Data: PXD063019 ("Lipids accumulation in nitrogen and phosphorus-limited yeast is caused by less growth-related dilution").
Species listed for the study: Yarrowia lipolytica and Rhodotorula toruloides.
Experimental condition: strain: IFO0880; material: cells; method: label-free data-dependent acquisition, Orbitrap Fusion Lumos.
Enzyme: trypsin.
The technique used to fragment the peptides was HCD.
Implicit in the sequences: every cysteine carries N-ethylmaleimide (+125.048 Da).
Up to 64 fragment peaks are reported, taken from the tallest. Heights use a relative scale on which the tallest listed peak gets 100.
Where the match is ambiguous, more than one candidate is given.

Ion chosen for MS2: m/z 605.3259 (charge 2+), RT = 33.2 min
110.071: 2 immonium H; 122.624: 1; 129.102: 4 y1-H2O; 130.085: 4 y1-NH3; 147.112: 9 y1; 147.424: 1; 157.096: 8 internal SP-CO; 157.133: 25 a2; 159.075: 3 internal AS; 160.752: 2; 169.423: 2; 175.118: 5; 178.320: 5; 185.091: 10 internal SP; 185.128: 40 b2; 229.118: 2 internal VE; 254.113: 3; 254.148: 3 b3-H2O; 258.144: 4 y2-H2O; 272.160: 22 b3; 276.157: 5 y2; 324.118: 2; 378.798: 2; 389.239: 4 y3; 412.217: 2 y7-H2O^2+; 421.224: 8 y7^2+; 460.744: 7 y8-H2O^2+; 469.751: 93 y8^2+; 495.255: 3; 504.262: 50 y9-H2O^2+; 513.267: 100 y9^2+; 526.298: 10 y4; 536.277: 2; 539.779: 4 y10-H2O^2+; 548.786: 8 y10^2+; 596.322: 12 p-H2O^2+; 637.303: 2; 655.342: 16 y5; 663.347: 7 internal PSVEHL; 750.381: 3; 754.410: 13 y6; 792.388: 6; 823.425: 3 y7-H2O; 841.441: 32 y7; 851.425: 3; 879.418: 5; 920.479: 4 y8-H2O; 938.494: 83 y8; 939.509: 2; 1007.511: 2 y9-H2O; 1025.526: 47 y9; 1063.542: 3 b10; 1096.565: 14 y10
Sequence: LASPSVEHLEK
Chance of being right: 99%
PTMs: none
Theoretical neutral mass: 1208.6401 Da
Error: -2.4 ppm
Intensity explained: 93%
Measured neutral mass: 1208.637 Da